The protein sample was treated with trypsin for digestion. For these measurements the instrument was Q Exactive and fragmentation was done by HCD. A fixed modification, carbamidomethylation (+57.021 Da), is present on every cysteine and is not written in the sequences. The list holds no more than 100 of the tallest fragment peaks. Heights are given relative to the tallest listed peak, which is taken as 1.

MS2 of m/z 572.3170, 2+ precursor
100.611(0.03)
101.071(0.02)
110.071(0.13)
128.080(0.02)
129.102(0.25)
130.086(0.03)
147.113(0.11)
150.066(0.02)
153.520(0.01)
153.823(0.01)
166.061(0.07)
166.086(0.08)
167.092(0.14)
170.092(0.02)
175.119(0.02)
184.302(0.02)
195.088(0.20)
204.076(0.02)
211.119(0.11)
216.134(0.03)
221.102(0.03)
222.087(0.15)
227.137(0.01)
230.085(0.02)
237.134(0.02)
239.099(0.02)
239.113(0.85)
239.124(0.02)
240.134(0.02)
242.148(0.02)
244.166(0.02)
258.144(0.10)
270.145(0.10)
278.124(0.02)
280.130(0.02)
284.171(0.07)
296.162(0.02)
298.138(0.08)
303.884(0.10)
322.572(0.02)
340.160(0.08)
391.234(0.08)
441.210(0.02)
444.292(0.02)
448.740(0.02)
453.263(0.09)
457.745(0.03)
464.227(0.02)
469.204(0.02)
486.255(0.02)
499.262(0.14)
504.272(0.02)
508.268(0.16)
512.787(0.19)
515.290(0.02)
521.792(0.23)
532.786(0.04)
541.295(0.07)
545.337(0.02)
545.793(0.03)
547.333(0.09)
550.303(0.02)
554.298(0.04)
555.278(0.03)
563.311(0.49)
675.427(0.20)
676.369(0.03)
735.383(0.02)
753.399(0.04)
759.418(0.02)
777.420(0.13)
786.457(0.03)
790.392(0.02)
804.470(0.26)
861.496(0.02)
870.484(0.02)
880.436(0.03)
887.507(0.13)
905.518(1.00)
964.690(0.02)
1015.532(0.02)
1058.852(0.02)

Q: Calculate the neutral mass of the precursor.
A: 1142.619 Da, the result of (m/z minus 1.00728) times 2.

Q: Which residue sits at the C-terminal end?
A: Lysine, symbol K.

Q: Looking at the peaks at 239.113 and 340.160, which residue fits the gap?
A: Spacing 101.047 -> threonine (T), residue mass 101.048.

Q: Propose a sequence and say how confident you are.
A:
1. THTEKRPFK: almost certain

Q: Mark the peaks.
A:
905.52	y7
239.11	b2
563.31	prec-18(2+)
804.47	y6
129.10	y1-18
521.79	y8(2+)
675.43	y5
512.79	y8-18(2+)
499.26	b8(2+)
887.51	y7-18
110.07	imm H
211.12	a2
147.11	y1
258.14	int(EK)
547.33	y4
453.26	y7(2+)
391.23	y3
340.16	b3
753.40	b6
130.09	y1-17
786.46	y6-18
221.10	b2-18
441.21	a4
469.20	b4
240.13	int(EK-18)
735.38	b6-18
515.29	int(TEKR)

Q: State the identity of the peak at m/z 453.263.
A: Peak at m/z 453.263, assigned y7(2+): the last 7 residues (TEKRPFK), charge 2+.

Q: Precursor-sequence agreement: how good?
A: Theory gives m/z 572.3171; the error is then -0.2 ppm.